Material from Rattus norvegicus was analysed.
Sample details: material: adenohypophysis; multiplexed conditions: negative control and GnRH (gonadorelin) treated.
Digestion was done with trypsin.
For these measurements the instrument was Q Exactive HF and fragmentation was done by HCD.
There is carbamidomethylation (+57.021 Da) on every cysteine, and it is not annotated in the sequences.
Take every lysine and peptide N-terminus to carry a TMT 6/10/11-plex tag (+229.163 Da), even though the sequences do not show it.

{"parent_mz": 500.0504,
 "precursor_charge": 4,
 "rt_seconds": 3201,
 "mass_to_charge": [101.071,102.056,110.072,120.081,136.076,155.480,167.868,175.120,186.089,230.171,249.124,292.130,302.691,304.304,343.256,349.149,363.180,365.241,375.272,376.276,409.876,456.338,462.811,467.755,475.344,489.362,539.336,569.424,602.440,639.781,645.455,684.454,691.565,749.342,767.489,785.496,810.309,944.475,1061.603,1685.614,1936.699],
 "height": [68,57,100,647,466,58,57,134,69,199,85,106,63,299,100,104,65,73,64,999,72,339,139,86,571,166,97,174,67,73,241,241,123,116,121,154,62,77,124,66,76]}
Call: LLLDTFEYQGLVK (confident)
Elemental formula: C89[13C]8H155N17[15N]2O25
Precursor mass error: +3.7 ppm
Intensity explained: 70%
Backbone bonds with an ion: 9 of 12
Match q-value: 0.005
Observed mass: 1996.172 Da
Marked peaks: {"y1": 376.276, "imm. F": 120.081, "y2": 475.344, "imm. Y": 136.076, "b2": 456.338, "b4": 684.454, "y4": 645.455, "tag ion": 230.171, "b3": 569.424, "b5": 785.496, "b7": 1061.603, "b5-H2O": 767.489, "int YQ": 292.130, "int YQG": 349.149, "b1": 343.256, "int TF": 249.124, "int QG": 186.089, "imm. Q": 101.071, "imm. E": 102.056}